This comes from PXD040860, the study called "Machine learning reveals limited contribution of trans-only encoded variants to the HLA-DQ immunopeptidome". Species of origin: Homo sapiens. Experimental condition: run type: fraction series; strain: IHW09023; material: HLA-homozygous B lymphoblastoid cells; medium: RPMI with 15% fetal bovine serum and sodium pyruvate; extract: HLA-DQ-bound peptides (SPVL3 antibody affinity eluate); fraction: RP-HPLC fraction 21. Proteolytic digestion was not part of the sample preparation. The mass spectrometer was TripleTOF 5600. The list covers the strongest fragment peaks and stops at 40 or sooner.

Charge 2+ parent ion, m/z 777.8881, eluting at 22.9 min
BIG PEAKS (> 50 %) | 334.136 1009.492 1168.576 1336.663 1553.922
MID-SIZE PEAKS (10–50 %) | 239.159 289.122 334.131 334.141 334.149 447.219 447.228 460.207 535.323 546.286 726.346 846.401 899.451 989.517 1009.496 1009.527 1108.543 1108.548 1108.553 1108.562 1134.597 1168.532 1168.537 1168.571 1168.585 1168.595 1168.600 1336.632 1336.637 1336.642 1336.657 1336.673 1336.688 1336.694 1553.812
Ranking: {"DAFIVYDTKDPAVT": "90%"}
Mods: none; Elemental formula: C71H107N15O24; Explained intensity: 18%; Backbone bonds with an ion: 5 of 13; Protein: Toll-like receptor 7 (TLR7, Q9NYK1); Location: 892-905; Species: Homo sapiens; Stretches of unproven order: D1-F3, Y6-D10, P11-A12, V13-T14
Labelled peaks: 1009.492 is y9; 1108.553 is y10; 334.141 is b3; 447.228 is b4; 546.286 is b5; 1168.537 is b10; 1336.642 is b12